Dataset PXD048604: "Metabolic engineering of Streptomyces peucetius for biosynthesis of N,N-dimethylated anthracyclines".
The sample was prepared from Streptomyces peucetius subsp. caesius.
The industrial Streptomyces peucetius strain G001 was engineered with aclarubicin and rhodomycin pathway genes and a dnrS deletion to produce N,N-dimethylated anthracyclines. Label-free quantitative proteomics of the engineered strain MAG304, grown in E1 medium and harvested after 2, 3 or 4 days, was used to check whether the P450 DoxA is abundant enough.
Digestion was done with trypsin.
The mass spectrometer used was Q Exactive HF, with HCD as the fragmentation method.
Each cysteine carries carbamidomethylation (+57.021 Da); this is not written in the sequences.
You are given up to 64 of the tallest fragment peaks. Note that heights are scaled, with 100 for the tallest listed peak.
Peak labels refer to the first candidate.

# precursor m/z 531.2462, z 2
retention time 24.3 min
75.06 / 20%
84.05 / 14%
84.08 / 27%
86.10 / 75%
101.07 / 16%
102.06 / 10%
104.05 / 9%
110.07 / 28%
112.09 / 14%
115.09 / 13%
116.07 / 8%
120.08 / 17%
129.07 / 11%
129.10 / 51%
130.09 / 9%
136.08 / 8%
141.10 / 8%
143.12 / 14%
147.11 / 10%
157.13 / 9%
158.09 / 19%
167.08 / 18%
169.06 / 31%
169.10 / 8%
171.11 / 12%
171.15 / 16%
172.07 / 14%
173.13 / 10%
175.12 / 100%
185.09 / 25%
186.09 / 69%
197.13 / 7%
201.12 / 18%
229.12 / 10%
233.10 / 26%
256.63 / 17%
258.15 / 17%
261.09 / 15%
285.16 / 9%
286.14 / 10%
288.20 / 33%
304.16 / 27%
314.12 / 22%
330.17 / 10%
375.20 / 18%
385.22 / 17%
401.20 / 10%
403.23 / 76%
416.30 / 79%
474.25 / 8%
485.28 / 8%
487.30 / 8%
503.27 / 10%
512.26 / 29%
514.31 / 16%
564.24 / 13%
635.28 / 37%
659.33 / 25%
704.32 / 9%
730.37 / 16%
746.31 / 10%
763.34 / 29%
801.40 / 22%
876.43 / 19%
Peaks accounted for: 175.12 [y1+], 512.26 [y4+], 110.07 [imm(H)], 304.16 [y2+], 233.10 [a2+], 659.33 [y5+], 801.40 [y7+], 314.12 [b3-H2O+], 158.09 [y1-NH3+], 375.20 [y3+], 120.08 [imm(F)], 256.63 [y4++], 730.37 [y6+], 261.09 [b2+], 112.09 [imm(R-NH3)], 84.05 [imm(E-H2O)], 102.06 [a1+], 401.20 [y7++], 330.17 [y5++], 104.05 [imm(M)]
ID: EMAAFHAER
Confidence: 0.99
Chemical formula: C45H68N14O14S; Monoisotopic mass: 1060.4760 Da; Residues the ladder does not order: E1-M2
Probable co-eluting peptide: GQIQAMEER/2 at m/z 531.26, with 186.09 [b2+], 564.24 [y4+], 635.28 [y5+], 763.34 [y6+], 876.43 [y7+]